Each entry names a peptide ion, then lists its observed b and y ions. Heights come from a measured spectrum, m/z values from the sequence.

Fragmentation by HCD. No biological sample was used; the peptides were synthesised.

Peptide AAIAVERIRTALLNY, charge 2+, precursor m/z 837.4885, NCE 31
143.081 (78) = b2+
182.081 (239) = y1+
256.166 (511) = b3+
296.124 (469) = y2+
327.203 (471) = b4+
409.208 (135) = y3+
426.271 (170) = b5+
482.285 (72) = y8++
490.804 (194) = b9++
541.327 (128) = b10++
560.335 (999) = y9++
576.846 (154) = b11++
633.388 (296) = b12++
674.391 (112) = y11++
689.930 (361) = b13++
694.377 (84) = y6+
709.909 (103) = y12++
711.415 (230) = b7+
746.952 (961) = b14++
766.451 (97) = y13++
824.499 (115) = b8+
850.478 (174) = y7+
963.562 (266) = y8+
980.600 (60) = b9+

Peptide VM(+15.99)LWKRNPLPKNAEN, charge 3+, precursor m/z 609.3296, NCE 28
133.061 (999) = y1+
247.111 (367) = b2+
262.103 (84) = y2+
360.195 (217) = b3+
472.760 (119) = b7++
521.287 (103) = b8++
576.810 (196) = y10++
577.829 (768) = b9++
640.857 (155) = y11++
672.331 (999) = y6+
733.897 (320) = y12++
747.424 (99) = b12++
782.943 (211) = b13++
790.439 (950) = y13++
847.464 (675) = b14++
863.956 (165) = y14++

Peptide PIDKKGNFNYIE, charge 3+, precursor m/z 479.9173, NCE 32
148.060 (999) = y1+
211.144 (216) = b2+
261.145 (87) = y2+
291.684 (2) = b5++
326.171 (133) = b3+
377.216 (8) = b7++
450.751 (46) = b8++
454.266 (23) = b4+
507.772 (330) = b9++
582.361 (13) = b5+
589.304 (307) = b10++
639.382 (5) = b6+
645.846 (12) = b11++
753.425 (12) = b7+
900.494 (33) = b8+
1014.537 (28) = b9+
1177.600 (15) = b10+

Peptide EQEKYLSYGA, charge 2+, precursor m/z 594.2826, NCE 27
147.076 (999) = y2+
258.108 (114) = b2+
310.140 (395) = y3+
387.151 (24) = b3+
397.172 (168) = y4+
439.716 (14) = b7++
510.256 (40) = y5+
515.246 (23) = b4+
521.248 (24) = b8++
529.761 (11) = y9++
549.759 (13) = b9++
673.319 (30) = y6+
678.309 (53) = b5+
791.393 (105) = b6+
801.414 (126) = y7+
878.425 (162) = b7+
930.457 (275) = y8+
1041.489 (80) = b8+
1098.510 (13) = b9+

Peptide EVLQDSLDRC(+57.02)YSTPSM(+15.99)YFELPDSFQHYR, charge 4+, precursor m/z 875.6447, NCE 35
175.119 (101) = y1+
229.118 (398) = b2+
238.124 (14) = y3++
338.182 (120) = y2+
342.202 (42) = b3+
419.204 (71) = y6++
470.261 (18) = b4+
475.241 (143) = y3+
476.717 (22) = y7++
525.244 (396) = y8++
581.786 (67) = y9++
585.288 (10) = b5+
603.300 (88) = y4+
644.958 (28) = y15+++
646.307 (20) = y10++
719.841 (23) = y11++
750.368 (71) = y5+
784.357 (16) = b13++
801.373 (11) = y12++
837.400 (270) = y6+
874.891 (15) = y13++
918.406 (16) = y14++
952.427 (98) = y7+
966.933 (36) = y15++
1031.448 (37) = b17++
1049.480 (999) = y8+
1162.564 (187) = y9+
1216.563 (12) = b10+
1274.572 (28) = b21++
1291.607 (156) = y10+
1379.626 (15) = b11+
1438.675 (90) = y11+
1567.706 (35) = b13+
1601.738 (47) = y12+

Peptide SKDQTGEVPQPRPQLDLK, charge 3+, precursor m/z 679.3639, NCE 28
147.113 (307) = y1+
216.134 (433) = b2+
260.197 (999) = y2+
331.161 (199) = b3+
375.224 (43) = y3+
459.220 (65) = b4+
471.730 (10) = b9++
483.790 (34) = y8++
488.308 (17) = y4+
560.267 (52) = b5+
596.346 (358) = y10++
617.289 (23) = b6+
645.880 (244) = y11++
662.336 (29) = b12++
710.401 (56) = y12++
713.419 (55) = y6+
738.912 (442) = y13++
746.332 (92) = b7+
774.892 (18) = b14++
789.436 (447) = y14++
831.434 (31) = b15++
853.465 (213) = y15++
888.947 (755) = b16++
910.979 (699) = y16++
942.453 (12) = b9+
945.489 (95) = b17++
966.573 (105) = y8+
1070.511 (19) = b10+
1094.632 (14) = y9+
1191.684 (309) = y10+
1290.753 (27) = y11+
1476.817 (22) = y13+

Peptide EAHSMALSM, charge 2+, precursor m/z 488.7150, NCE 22
150.058 (679) = y1+
237.090 (999) = y2+
338.146 (25) = b3+
350.174 (43) = y3+
370.673 (23) = b7++
414.189 (100) = b8++
425.178 (23) = b4+
556.218 (62) = b5+
627.255 (380) = b6+
740.340 (903) = b7+
827.372 (542) = b8+

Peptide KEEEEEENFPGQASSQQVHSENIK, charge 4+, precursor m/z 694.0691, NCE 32
147.113 (77) = y1+
258.145 (19) = b2+
260.197 (41) = y2+
364.190 (34) = y6++
374.240 (59) = y3+
387.187 (42) = b3+
387.661 (9) = b6++
413.725 (15) = y7++
452.183 (18) = b7++
477.754 (9) = y8++
485.911 (5) = y13+++
503.282 (40) = y4+
509.204 (21) = b8++
516.230 (56) = b4+
537.269 (600) = y15+++
541.783 (22) = y9++
582.738 (97) = b9++
585.299 (74) = y10++
586.292 (64) = y16+++
590.314 (191) = y5+
628.815 (193) = y11++
645.273 (107) = b5+
659.775 (9) = b11++
664.334 (301) = y12++
727.373 (289) = y6+
728.363 (183) = y13++
756.874 (349) = y14++
759.323 (14) = b13++
774.315 (168) = b6+
805.400 (999) = y15++
826.442 (111) = y7+
878.934 (27) = y16++
903.358 (210) = b7+
910.384 (11) = b16++
954.500 (69) = y8+
1017.401 (470) = b8+
1082.559 (36) = y9+
1164.469 (179) = b9+
1169.591 (58) = y10+
1256.623 (91) = y11+
1327.660 (49) = y12+
1512.740 (9) = y14+

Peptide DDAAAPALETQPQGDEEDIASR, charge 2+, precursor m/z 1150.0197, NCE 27
175.119 (37) = y1+
231.061 (32) = b2+
262.151 (64) = y2+
302.098 (249) = b3+
333.188 (143) = y3+
373.135 (366) = b4+
444.173 (302) = b5+
446.272 (97) = y4+
541.225 (35) = b6+
561.299 (54) = y5+
608.776 (21) = y11++
612.262 (61) = b7+
690.342 (35) = y6+
725.346 (115) = b8+
819.384 (72) = y7+
844.392 (17) = y15++
854.389 (98) = b9+
879.911 (11) = y16++
928.437 (702) = y17++
934.411 (25) = y8+
955.437 (84) = b10+
963.956 (178) = y18++
991.433 (128) = y9+
1083.495 (54) = b11+
1119.491 (17) = y10+
1216.544 (999) = y11+
1344.603 (103) = y12+
1445.650 (229) = y13+
1574.693 (165) = y14+
1687.777 (64) = y15+
1758.814 (14) = y16+
1855.867 (171) = y17+

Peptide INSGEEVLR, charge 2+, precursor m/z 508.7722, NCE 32
175.119 (125) = y1+
228.134 (204) = b2+
288.203 (90) = y2+
315.166 (31) = b3+
372.188 (6) = b4+
387.271 (112) = y3+
395.209 (16) = y7++
516.314 (215) = y4+
645.357 (115) = y5+
702.378 (312) = y6+
789.410 (999) = y7+
903.453 (530) = y8+

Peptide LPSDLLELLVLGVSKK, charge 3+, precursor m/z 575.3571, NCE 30
147.113 (55) = y1+
211.144 (154) = b2+
259.668 (11) = y5++
275.208 (31) = y2+
298.176 (21) = b3+
316.211 (117) = y6++
362.240 (82) = y3+
365.745 (137) = y7++
413.203 (68) = b4+
422.287 (65) = y8++
461.308 (71) = y4+
478.829 (40) = y9++
518.330 (720) = y5+
526.287 (102) = b5+
599.892 (61) = y11++
631.414 (584) = y6+
639.371 (35) = b6+
656.434 (47) = y12++
713.948 (84) = y13++
730.482 (385) = y7+
757.464 (570) = y14++
768.414 (343) = b7+
805.990 (999) = y15++
843.566 (141) = y8+
881.498 (402) = b8+
956.650 (51) = y9+
994.582 (182) = b9+
1085.693 (34) = y10+
1093.650 (75) = b10+